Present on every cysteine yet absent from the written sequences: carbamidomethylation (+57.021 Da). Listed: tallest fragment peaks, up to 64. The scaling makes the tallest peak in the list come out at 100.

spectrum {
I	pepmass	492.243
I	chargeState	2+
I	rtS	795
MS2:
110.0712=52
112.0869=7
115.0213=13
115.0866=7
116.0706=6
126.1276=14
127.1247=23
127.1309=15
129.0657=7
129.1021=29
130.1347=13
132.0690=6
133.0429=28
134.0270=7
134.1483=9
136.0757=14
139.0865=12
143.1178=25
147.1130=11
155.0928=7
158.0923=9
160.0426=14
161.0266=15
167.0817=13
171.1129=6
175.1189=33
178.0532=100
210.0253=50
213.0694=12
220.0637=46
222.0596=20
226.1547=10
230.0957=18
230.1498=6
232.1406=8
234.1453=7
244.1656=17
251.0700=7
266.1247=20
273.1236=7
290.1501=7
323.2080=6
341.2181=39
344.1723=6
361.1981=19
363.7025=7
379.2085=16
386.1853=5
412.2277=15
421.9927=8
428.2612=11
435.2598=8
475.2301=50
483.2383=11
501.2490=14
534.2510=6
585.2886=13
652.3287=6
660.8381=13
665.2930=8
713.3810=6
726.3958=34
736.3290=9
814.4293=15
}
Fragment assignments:
y1-H2O: 129.1021
a1: 133.0429
y1: 147.1130
y2-H2O: 226.1547
a2: 230.0957
y2: 244.1656
y3-H2O: 323.2080
y3: 341.2181
y6 2+: 363.7025
y7 2+: 412.2277
b4: 483.2383
y4: 501.2490
y6: 726.3958
Ranking:
1) CPPKCPPK [99%]
Mods: only the fixed ones | Elemental formula: C42H70N12O11S2 | Share of listed intensity explained: 23% | Precursor neutral mass: 982.471 Da | Order taken from the database: P3-K4

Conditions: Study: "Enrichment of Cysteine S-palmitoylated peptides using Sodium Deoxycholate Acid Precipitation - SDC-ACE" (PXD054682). Species in the dataset: Acyrthosiphon pisum and Mus musculus. The protease here was trypsin. Fragment ions were generated by HCD.